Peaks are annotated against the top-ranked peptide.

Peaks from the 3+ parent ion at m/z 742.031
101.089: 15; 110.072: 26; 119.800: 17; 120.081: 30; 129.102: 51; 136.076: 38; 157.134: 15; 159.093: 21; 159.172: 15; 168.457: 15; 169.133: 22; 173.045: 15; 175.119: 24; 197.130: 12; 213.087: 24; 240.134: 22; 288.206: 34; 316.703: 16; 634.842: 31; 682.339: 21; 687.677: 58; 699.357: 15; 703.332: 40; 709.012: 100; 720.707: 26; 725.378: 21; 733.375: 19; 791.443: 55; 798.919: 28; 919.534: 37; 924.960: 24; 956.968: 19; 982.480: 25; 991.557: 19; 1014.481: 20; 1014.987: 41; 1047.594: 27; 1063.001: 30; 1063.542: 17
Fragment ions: 175.119 is y1, 288.206 is y2, 791.443 is y6, 919.534 is y7, 1047.594 is y8, 798.919 is y13++, 956.968 is y16++, 1014.481 is y17++, 1063.001 is y18++, 709.012 is y18+++, 197.130 is b2, 982.480 is y17-CH4SO++, 169.133 is a2, 120.081 is F immonium, 1014.987 is y17++ isotope
Proposed peptide: VPDNSDMM(+15.99)TAVQKFENLLR
Confidence: 60%
Runners-up: VPDNSDM(+15.99)MTAVQKFENLLR (40%)
Too few site-determining ions to place the modification firmly.
Protein's organism: Acididesulfobacillus acetoxydans; Neutral mass: 2223.071 Da

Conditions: Taxon: Acididesulfobacillus acetoxydans. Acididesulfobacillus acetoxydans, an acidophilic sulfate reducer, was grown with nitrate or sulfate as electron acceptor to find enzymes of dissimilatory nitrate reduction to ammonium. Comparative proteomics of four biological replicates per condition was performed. Experimental condition: strain: DSM 29876; material: cells; medium: anoxic basal medium with glycerol and yeast extract; time: mid-exponential phase; treatment: nitrate as electron acceptor (20 mM nitrate). Digested with trypsin. Fragmentation by HCD; spectra measured on Orbitrap Exploris 480.